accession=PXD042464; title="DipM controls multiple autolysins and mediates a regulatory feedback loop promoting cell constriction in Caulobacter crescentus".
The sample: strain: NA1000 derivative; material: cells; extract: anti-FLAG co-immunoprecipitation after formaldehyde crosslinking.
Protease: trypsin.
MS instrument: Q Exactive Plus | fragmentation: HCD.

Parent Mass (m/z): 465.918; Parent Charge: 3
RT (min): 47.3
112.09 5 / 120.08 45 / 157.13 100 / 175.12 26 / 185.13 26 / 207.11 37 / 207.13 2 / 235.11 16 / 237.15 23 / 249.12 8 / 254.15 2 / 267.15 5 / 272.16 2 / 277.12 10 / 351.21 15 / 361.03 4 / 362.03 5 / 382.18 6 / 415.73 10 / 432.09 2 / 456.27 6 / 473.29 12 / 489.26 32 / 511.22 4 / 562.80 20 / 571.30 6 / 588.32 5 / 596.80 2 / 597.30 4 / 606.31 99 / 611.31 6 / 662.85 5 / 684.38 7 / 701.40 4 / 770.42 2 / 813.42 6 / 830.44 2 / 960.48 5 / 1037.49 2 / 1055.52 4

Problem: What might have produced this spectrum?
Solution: ALSFFELDAARR
Posterior probability: 99%
Alternatives: -

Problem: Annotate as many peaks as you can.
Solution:
a_2	157.13
y_10++	606.31
imm F	120.08
int(SF-CO)	207.11
y_8++	489.26
b_2	185.13
y_1	175.12
y_4++	237.15
y_9++	562.80
int(SF)	235.11
y_6++	351.21
y_4	473.29
y_7++	415.73
int(FE)	277.12
int(FE-CO)	249.12
y_6-NH3	684.38
y_7-NH3	813.42
y_5-NH3	571.30
y_4-NH3	456.27
int(SFF)	382.18
y_5	588.32
y_8-NH3	960.48
imm R-NH3	112.09
y_11++	662.85
y_10-H2O++	597.30
int(SFFE)	511.22
y_6	701.40
b_3-H2O	254.15
y_7	830.44
b_3	272.16